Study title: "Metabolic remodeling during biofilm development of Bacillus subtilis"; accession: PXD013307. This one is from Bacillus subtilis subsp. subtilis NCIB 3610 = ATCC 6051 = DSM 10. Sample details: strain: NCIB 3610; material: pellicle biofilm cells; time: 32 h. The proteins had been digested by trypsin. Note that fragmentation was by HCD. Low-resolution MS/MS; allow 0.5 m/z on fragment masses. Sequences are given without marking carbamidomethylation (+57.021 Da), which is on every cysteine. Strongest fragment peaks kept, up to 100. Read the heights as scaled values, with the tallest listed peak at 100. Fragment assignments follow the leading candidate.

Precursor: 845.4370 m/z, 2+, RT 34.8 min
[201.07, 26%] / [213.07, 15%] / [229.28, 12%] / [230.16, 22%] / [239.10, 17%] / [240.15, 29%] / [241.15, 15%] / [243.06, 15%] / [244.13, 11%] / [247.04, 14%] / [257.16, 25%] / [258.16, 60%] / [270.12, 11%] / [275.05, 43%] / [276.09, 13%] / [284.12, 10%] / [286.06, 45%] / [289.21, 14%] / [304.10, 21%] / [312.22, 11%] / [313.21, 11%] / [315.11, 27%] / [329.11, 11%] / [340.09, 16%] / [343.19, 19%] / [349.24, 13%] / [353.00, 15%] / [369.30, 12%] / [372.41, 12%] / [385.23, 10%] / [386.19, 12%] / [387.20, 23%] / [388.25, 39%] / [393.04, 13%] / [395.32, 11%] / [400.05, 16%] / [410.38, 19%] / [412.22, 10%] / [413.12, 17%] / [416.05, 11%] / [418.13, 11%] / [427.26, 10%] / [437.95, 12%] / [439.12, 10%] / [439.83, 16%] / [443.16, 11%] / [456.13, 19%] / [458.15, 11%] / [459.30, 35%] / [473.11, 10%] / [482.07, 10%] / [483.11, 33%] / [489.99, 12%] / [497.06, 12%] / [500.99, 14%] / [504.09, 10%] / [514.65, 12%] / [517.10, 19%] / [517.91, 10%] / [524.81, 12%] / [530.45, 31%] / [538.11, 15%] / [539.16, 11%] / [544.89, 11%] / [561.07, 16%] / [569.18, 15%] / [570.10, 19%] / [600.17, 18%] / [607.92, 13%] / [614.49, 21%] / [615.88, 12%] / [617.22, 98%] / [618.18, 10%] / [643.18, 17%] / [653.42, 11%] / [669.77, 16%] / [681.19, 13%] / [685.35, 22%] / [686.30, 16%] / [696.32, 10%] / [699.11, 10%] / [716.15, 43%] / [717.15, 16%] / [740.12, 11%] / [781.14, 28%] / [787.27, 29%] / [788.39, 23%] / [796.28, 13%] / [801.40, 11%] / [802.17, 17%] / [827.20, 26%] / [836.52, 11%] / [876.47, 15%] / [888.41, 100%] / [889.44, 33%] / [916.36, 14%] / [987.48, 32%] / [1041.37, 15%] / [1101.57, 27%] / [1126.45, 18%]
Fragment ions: 275.05 is y(2), 388.25 is y(3), 459.30 is y(4), 530.45 is y(5), 617.22 is y(6), 716.15 is y(7), 787.27 is y(8), 888.41 is y(9), 987.48 is y(10), 1101.57 is y(11), 286.06 is b(3), 387.20 is b(4), 802.17 is b(8), 456.13 is b(5)-H2O, 258.16 is a(3), 561.07 is a(6), 836.52 is precursor-H2O++, 618.18 is y(6) iso1, 717.15 is y(7) iso1, 889.44 is y(9) iso1
Best hit: GEVTSDNVTAVSAAIQK, 0.99
Molecular formula: C70H120N20O28; Monoisotopic mass: 1688.8581 Da; Cleavages seen: 12 of 16; Organism: Bacillus subtilis; Neutral mass: 1688.859 Da; Residues the ladder does not order: G1-V3, S5-D6, Q16-K17